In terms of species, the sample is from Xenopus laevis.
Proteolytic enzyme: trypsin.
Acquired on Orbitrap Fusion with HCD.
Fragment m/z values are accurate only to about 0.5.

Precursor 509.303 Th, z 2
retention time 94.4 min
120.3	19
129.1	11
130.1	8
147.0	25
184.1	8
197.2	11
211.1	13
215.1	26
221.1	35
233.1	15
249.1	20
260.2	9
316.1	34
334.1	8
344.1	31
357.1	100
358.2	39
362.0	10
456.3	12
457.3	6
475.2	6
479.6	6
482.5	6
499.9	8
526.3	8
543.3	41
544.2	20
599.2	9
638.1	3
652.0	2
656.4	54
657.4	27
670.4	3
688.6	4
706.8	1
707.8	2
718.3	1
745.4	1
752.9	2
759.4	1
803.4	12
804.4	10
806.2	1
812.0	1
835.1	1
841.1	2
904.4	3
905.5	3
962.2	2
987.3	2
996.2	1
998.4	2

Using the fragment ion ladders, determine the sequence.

The precursor is at m/z 509.303, its charge is 2+, and its neutral mass is 1016.591 Da.

y-ion ladder, read starting at the C-terminus, from H2O plus a proton (19.018):
y1 147.0: +128.0 = K/Q
y2 260.2: +113.2 = L/I
y3 357.1: +96.9 = P
y4 456.3: +99.2 = V
y5 543.3: +87.0 = S
y6 656.4: +113.1 = L/I
y7 803.4: +147.0 = F
y8 904.4: +101.0 = T
The last y ion falls 113.2 short of MH+, which corresponds to maybe L/I

Reading the b ions from the N-terminus, with a proton (1.007) as the start:
b2 215.1: +214.1 = tentatively D + V, or L/I + T, order unknown
b4 475.2: +260.1 = tentatively E + M, or F + L/I, or L/I + M(+15.99), or P + Y, order unknown

That gives (113.2 Da)TFLSVPL(K/Q); these steps do not settle the rest. Leu and Ile weigh the same, so both are written L.

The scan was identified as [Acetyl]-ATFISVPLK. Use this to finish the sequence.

The gap of 113.2 is [Acetyl]-A, calculated 113.048.
Total: 1016.591 Da calculated, 1016.591 Da from the precursor.

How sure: very high
Ions assigned: 357.1 -> y(3) | 656.4 -> y(6) | 543.3 -> y(5) | 344.1 -> b(3)-H2O | 657.4 -> y(6) 13C | 215.1 -> b(2) | 147.0 -> y(1) | 803.4 -> y(7) | 456.3 -> y(4) | 197.2 -> b(2)-H2O | 129.1 -> y(1)-H2O | 260.2 -> y(2) | 526.3 -> y(5)-NH3 | 334.1 -> a(3) | 475.2 -> b(4) | 904.4 -> y(8)